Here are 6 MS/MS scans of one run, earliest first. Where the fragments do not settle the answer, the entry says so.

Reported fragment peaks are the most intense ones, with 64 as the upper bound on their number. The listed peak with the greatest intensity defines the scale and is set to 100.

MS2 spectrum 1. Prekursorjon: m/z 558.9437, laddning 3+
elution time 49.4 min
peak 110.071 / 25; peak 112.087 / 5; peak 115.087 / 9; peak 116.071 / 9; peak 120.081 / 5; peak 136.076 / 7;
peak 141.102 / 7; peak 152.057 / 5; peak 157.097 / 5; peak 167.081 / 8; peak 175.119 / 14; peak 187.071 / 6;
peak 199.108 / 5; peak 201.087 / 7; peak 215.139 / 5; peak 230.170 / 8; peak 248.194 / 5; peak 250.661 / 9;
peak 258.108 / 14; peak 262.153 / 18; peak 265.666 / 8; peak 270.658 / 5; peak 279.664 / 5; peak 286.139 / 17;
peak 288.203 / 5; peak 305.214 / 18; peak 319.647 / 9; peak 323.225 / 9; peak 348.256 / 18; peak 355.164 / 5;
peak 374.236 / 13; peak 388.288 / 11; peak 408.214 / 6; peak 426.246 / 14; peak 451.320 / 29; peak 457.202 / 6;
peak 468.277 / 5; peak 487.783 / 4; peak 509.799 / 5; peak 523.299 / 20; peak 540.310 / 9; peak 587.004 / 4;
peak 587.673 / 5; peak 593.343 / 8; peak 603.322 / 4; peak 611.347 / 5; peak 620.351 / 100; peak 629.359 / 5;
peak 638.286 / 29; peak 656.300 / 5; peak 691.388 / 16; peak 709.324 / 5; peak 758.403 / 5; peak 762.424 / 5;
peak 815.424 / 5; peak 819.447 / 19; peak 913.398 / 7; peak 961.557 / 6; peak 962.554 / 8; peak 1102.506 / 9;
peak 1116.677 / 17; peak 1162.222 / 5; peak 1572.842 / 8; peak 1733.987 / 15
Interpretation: [+304.2071]-S[+79.9663]PSAEGAAPPPGPR
Chance of being right: 99%
Not ruled out: none
PTMs: a TMTpro tag on the N-terminus and phosphorylation on S1; Bond coverage: 8 of 13
Interpreted peaks: 112.087 -> Imm-R-NH3, 175.119 -> y1, 258.108 -> internal AEG, 262.153 -> y5(2+), 305.214 -> cleaved tag, 426.246 -> y4, 523.299 -> y5, 603.322 -> y6-NH3, 620.351 -> y6, 629.359 -> b4-H3PO4, 638.286 -> b3-H2O, 656.300 -> b3, 691.388 -> y7, 709.324 -> b4-H2O, 758.403 -> b5-H3PO4, 762.424 -> y8, 815.424 -> b6-H3PO4, 819.447 -> y9, 913.398 -> b6

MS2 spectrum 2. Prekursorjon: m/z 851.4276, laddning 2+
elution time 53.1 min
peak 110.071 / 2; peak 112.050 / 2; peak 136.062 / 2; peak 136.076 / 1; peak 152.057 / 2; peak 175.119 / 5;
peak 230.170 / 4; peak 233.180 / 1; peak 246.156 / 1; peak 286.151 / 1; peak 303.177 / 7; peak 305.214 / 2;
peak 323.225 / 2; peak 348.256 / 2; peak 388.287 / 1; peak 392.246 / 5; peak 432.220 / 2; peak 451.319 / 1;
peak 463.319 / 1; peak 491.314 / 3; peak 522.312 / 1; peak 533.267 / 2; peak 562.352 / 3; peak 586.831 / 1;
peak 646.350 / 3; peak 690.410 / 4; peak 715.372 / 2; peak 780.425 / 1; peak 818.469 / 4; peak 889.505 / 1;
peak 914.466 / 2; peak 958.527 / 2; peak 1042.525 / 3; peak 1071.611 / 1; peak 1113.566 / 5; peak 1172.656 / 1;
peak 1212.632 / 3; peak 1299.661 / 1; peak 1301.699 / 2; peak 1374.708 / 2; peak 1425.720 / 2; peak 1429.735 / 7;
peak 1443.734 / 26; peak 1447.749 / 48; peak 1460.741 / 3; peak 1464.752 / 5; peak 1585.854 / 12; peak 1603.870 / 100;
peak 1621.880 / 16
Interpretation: [+304.2071]-SVAQQAS[+79.9663]LTEQR
Chance of being right: 99%
Not ruled out: none
PTMs: a TMTpro tag on the N-terminus and phosphorylation on S7; Bond coverage: 11 of 11; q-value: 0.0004
Interpreted peaks: 175.119 -> y1, 286.151 -> y2-NH3, 303.177 -> y2, 305.214 -> cleaved tag, 392.246 -> b1, 432.220 -> y3, 463.319 -> a2, 491.314 -> b2, 533.267 -> y4, 562.352 -> b3, 646.350 -> y5, 690.410 -> b4, 715.372 -> y6-H3PO4, 818.469 -> b5, 889.505 -> b6, 914.466 -> y8-H3PO4, 958.527 -> b7-H3PO4, 1042.525 -> y9-H3PO4, 1071.611 -> b8-H3PO4, 1113.566 -> y10-H3PO4, 1172.656 -> b9-H3PO4, 1212.632 -> y11-H3PO4, 1301.699 -> b10-H3PO4

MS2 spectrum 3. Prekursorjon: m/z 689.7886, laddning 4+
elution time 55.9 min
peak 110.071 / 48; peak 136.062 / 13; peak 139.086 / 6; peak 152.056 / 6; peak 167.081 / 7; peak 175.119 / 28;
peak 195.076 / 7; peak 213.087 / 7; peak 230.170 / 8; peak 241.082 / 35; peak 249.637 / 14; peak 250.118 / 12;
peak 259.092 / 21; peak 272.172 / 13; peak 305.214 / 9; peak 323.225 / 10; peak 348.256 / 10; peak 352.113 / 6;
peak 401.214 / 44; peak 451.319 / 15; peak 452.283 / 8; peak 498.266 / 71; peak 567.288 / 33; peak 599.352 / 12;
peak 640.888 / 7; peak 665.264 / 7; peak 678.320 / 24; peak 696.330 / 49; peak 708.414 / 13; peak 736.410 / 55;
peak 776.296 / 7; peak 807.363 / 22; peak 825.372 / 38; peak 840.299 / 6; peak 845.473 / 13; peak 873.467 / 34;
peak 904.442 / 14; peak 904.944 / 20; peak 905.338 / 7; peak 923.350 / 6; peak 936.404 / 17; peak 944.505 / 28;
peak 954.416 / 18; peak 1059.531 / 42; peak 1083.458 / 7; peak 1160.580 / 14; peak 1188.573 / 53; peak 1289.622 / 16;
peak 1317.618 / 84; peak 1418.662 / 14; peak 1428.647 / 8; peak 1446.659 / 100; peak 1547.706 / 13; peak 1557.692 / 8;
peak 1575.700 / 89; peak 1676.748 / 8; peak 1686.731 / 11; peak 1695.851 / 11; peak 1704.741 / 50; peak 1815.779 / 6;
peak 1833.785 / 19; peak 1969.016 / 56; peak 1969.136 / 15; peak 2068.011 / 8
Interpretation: [+304.2071]-FFHHADEEEEEEEES[+79.9663]PPER
Chance of being right: 99%
Not ruled out: none
PTMs: a TMTpro tag on the N-terminus and phosphorylation on S15; Bond coverage: 16 of 18; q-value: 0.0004
Interpreted peaks: 110.071 -> Imm-H, 175.119 -> y1, 241.082 -> internal EE-H2O, 249.637 -> y4(2+), 259.092 -> internal EE, 305.214 -> cleaved tag, 401.214 -> y3, 452.283 -> b1, 498.266 -> y4, 567.288 -> y5-H3PO4, 599.352 -> b2, 665.264 -> y5, 696.330 -> y6-H3PO4, 708.414 -> a3, 736.410 -> b3, 776.296 -> y6-H2O, 825.372 -> y7-H3PO4, 840.299 -> y13-H2O(2+), 845.473 -> a4, 873.467 -> b4, 905.338 -> y7-H2O, 923.350 -> y7, 944.505 -> b5, 954.416 -> y8-H3PO4, 1059.531 -> b6, 1083.458 -> y9-H3PO4, 1160.580 -> a7, 1188.573 -> b7, 1289.622 -> a8, 1317.618 -> b8, 1418.662 -> a9, 1428.647 -> b9-H2O, 1446.659 -> b9, 1547.706 -> a10, 1557.692 -> b10-H2O, 1575.700 -> b10, 1676.748 -> a11, 1686.731 -> b11-H2O, 1704.741 -> b11, 1815.779 -> b12-H2O, 1833.785 -> b12

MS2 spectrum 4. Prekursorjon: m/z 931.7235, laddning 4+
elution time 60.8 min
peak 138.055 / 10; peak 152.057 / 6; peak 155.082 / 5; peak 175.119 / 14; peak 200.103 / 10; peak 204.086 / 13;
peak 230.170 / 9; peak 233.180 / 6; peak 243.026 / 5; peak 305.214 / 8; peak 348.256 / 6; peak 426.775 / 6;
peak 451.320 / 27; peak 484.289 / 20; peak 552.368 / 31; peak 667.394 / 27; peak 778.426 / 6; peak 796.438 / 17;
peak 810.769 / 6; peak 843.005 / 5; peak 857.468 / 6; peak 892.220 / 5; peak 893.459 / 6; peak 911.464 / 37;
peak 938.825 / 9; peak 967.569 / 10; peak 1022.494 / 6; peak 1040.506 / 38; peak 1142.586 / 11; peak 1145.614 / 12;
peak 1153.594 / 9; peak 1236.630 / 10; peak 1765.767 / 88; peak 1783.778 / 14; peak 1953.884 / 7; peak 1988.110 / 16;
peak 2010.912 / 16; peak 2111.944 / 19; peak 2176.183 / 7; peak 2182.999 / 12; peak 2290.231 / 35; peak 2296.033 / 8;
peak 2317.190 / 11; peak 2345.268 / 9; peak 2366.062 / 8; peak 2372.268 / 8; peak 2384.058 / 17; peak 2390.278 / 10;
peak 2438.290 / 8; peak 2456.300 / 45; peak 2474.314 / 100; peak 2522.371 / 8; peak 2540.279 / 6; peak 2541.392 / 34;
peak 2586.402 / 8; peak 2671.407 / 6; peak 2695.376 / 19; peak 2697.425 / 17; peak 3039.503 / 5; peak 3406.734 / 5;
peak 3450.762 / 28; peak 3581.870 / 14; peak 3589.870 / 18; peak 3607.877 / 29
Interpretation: [+304.2071]-K[+304.2071]NDGVK[+304.2071]ESSESTNTT[+79.9663]IEDEDTK[+304.2071]
Chance of being right: 30%
Not ruled out: [+304.2071]-K[+304.2071]NDGVK[+304.2071]ESSES[+79.9663]TNTTIEDEDTK[+304.2071] 15%; [+304.2071]-K[+304.2071]NDGVK[+304.2071]ESS[+79.9663]ESTNTTIEDEDTK[+304.2071] 15%; [+304.2071]-K[+304.2071]NDGVK[+304.2071]ES[+79.9663]SESTNTTIEDEDTK[+304.2071] 15%; other 25%
Localization is not certain.
Interpreted peaks (top candidate): 305.214 -> cleaved tag, 451.320 -> y1, 552.368 -> y2, 667.394 -> y3, 778.426 -> y4-H2O, 796.438 -> y4, 893.459 -> y5-H2O, 911.464 -> y5, 1022.494 -> y6-H2O, 1040.506 -> y6, 1153.594 -> y7, 1236.630 -> y8-H3PO4, 2372.268 -> b14-H2O, 2390.278 -> b14, 2586.402 -> b16-H3PO4, 3039.503 -> b19-H2O

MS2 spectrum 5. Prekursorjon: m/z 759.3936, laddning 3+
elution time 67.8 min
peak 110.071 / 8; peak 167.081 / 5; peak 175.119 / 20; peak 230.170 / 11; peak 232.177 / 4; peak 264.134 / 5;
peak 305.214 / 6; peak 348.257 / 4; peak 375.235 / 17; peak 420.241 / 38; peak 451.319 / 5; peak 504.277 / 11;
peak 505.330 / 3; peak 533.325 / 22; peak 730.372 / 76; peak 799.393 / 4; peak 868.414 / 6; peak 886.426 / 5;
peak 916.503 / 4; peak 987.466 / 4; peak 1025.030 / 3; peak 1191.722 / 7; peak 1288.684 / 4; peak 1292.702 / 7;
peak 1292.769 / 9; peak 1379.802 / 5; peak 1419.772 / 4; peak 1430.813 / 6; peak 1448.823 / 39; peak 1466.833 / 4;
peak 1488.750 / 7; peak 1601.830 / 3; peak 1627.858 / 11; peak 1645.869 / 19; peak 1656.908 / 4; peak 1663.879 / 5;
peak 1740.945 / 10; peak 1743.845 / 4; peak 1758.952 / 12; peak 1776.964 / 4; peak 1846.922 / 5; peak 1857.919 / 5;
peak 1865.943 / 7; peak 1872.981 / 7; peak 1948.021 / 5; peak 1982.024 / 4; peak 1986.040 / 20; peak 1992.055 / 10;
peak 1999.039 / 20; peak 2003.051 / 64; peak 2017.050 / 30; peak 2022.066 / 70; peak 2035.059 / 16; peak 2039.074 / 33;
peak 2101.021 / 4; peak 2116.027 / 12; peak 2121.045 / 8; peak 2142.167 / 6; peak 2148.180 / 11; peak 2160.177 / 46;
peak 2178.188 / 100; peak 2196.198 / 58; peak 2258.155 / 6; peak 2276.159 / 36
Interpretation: [+304.2071]-DIPEK[+304.2071]TSS[+79.9663]PEESIR
Chance of being right: 98%
Not ruled out: none
PTMs: a TMTpro tag on the N-terminus, a TMTpro tag on K5 and phosphorylation on S8; Bond coverage: 9 of 13; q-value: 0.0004
Interpreted peaks: 175.119 -> y1, 305.214 -> cleaved tag, 375.235 -> y3, 420.241 -> b1, 504.277 -> y4, 505.330 -> a2, 533.325 -> b2, 730.372 -> y6, 799.393 -> y7-H3PO4, 886.426 -> y8-H3PO4, 987.466 -> y9-H3PO4, 1191.722 -> b5, 1292.769 -> b6, 1379.802 -> b7, 1419.772 -> y10-H3PO4, 1448.823 -> b8-H3PO4, 1645.869 -> y12-H3PO4, 1743.845 -> y12, 1758.952 -> y13-H3PO4, 2276.159 -> precursor

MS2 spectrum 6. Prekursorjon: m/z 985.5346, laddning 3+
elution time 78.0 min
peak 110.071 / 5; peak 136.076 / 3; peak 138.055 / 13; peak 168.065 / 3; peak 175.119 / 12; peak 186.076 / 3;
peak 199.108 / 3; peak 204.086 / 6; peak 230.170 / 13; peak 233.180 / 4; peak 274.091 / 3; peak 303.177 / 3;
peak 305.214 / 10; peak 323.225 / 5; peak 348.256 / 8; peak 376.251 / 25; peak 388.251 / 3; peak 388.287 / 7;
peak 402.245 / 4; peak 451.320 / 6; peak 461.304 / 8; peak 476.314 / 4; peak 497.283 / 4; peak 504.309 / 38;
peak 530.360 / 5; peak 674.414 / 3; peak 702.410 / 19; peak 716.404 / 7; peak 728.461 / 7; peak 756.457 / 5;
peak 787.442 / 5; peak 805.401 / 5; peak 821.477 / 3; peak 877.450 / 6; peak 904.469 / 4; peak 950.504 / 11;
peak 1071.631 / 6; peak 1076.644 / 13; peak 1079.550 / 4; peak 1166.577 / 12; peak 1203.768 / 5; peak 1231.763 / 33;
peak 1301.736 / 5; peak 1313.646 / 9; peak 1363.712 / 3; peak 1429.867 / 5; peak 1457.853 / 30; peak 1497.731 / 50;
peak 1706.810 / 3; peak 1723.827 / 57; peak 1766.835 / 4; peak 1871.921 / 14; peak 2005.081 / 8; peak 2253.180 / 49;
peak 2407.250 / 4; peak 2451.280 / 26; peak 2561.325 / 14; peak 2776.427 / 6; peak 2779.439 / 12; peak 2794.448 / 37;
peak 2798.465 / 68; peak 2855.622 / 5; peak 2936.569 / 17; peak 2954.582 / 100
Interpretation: [+304.2071]-AQPTPK[+304.2071]PEPSFSEYASVQVQR
Chance of being right: 99%
Not ruled out: none
PTMs: a TMTpro tag on the N-terminus and a TMTpro tag on K6; Bond coverage: 14 of 20; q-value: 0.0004
Interpreted peaks: 136.076 -> Imm-Y, 175.119 -> y1, 199.108 -> internal PT, 303.177 -> y2, 305.214 -> cleaved tag, 348.256 -> a1, 376.251 -> b1, 402.245 -> y3, 476.314 -> a2, 504.309 -> b2, 530.360 -> internal PK[+304.2071], 674.414 -> a4, 702.410 -> b4, 716.404 -> y6, 728.461 -> internal PTPK[+304.2071], 756.457 -> internal PK[+304.2071]PE, 787.442 -> y7, 821.477 -> b10(2+), 950.504 -> y8, 1079.550 -> y9, 1166.577 -> y10, 1203.768 -> a6, 1231.763 -> b6, 1313.646 -> y11, 1429.867 -> a8, 1457.853 -> b8, 1497.731 -> y13, 1706.810 -> y15-NH3, 1723.827 -> y15, 2005.081 -> b13, 2253.180 -> y17, 2451.280 -> y19, 2561.325 -> y20-H2O, 2954.582 -> precursor

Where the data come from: The origin of the sample is Rattus norvegicus. Conditions of this sample: material: hippocampus; time: aged (70 weeks old at start); extract: phosphopeptide enrichment; tmt mix: ethanol gavage and water gavage rats; fraction: 4. Enzyme used for proteolysis: trypsin. The instrument in this experiment was Q Exactive HF.